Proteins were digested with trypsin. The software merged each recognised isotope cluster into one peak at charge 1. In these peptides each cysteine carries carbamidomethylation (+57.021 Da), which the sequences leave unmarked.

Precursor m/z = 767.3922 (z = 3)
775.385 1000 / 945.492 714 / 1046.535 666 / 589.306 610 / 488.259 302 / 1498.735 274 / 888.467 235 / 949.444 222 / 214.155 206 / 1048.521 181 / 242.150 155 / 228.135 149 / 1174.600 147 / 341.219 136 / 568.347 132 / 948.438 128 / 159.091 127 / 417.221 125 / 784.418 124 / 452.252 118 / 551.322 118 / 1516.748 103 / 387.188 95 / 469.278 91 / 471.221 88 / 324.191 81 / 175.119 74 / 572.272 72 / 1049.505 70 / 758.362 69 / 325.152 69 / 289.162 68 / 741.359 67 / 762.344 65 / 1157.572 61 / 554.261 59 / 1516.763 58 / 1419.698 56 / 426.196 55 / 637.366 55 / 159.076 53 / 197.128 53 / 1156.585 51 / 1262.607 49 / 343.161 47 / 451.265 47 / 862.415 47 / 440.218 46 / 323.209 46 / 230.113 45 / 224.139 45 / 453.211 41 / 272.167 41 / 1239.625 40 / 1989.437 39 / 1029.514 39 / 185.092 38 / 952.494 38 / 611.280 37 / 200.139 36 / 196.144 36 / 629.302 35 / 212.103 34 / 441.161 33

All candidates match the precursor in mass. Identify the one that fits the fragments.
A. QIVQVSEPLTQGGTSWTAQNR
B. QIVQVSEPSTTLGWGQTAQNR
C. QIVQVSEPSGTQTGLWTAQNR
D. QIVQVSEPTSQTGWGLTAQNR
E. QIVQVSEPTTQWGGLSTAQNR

C: QIVQVSEPSGTQTGLWTAQNR.

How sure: 0.99
Fragment matches:
159.076: internal-GT
159.091: W immonium
175.119: y1
185.092: internal-PS
200.139: internal-VQ-28
212.103: internal-TQ-18
214.155: a2
224.139: b2-18
228.135: internal-VQ
230.113: internal-TQ
242.150: b2
289.162: y2
323.209: b3-18
324.191: b3-17
341.219: b3
343.161: internal-PSGT
417.221: y3
451.265: b4-18
452.252: b4-17
469.278: b4
471.221: internal-PSGTQ
488.259: y4
551.322: b5-17
568.347: b5
572.272: internal-PSGTQT
589.306: y5
637.366: b6-18
758.362: y6-17
775.385: y6
784.418: b7
888.467: y7
945.492: y8
1029.514: y9-17
1046.535: y9
1156.585: y10-18
1157.572: y10-17
1174.600: y10
1419.698: y13
1498.735: y14-18
1516.748: y14